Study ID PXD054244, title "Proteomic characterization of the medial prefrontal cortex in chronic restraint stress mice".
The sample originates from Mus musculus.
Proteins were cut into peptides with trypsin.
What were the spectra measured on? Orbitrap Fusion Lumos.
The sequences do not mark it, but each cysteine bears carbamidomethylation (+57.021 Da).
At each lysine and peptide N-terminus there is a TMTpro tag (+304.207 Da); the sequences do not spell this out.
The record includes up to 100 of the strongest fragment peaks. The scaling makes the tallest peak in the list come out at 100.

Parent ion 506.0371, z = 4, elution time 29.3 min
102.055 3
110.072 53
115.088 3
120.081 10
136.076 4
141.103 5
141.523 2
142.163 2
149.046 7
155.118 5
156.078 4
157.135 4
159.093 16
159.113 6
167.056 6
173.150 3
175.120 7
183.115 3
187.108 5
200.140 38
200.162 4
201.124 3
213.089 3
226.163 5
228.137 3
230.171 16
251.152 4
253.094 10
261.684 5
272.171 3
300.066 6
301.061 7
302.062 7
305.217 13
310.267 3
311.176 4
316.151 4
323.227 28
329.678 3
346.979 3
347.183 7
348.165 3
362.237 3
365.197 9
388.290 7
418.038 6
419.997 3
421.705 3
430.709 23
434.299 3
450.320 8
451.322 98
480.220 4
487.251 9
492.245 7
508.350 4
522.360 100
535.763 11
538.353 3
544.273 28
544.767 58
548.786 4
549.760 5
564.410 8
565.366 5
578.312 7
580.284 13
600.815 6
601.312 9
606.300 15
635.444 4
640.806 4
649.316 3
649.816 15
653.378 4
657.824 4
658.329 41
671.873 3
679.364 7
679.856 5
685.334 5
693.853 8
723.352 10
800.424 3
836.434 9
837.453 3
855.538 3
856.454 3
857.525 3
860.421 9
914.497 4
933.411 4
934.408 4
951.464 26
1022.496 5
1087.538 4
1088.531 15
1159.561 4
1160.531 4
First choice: NIHDTSDLDAIAK
Reliability: 0.98
Close rivals: none
PTMs: only the fixed ones; Elemental formula: C75[13C]14H147N19[15N]4O29; Precursor error: +5.3 ppm; Matched intensity: 40%; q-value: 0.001; Source protein: Constitutive coactivator of PPAR-gamma-like protein 1 (FAM120A, Q6A0A9); Order taken from the database: N1-D7
Assigned peaks: 110.072: immonium H; 226.163: y1++; 261.684: y2++; 305.217: tag ion; 316.151: int. SDL; 434.299: y1-NH3+; 451.322: y1+; 522.360: y2+; 535.763: b7-NH3++; 544.273: b7++; 600.815: b8++; 635.444: y3+; 649.816: b9-NH3++; 658.329: b9++; 685.334: b10-NH3++; 693.853: b10++; 1087.538: b7+